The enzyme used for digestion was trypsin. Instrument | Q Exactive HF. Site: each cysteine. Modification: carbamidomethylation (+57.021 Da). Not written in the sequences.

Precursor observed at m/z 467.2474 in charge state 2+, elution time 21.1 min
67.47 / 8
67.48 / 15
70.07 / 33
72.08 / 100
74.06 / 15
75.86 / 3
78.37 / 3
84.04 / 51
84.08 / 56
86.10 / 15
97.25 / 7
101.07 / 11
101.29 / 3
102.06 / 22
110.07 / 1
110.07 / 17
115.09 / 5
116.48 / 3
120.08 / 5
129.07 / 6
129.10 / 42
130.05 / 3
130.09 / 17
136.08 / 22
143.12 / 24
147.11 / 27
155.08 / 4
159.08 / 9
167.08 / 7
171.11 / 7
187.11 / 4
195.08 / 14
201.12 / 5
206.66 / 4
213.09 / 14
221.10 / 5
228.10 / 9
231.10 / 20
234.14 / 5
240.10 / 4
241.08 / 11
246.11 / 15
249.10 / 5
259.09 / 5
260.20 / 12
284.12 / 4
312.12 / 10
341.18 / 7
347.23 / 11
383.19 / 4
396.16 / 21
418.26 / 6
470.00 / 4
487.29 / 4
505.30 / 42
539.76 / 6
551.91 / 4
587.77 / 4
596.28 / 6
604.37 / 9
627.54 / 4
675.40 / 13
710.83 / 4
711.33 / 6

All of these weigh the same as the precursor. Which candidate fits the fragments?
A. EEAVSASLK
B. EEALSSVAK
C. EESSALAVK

Final answer: A, EEAVSASLK. Count the b and y ions that match: 8 for A, 4 for B and 3 for C.

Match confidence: 0.99
What each peak is:
imm V: 72.08
imm E-H2O: 84.04
imm K-NH3: 84.08
imm L/I: 86.10
a1: 102.06
y1-H2O: 129.10
y1-NH3: 130.09
y1: 147.11
y4-NH3^2+: 201.12
int. SAS-H2O: 228.10
a2: 231.10
b2-H2O: 241.08
int. SAS: 246.11
b2: 259.09
y2: 260.20
b3-H2O: 312.12
y3: 347.23
y4: 418.26
y5-H2O: 487.29
y5: 505.30
y6: 604.37
y7: 675.40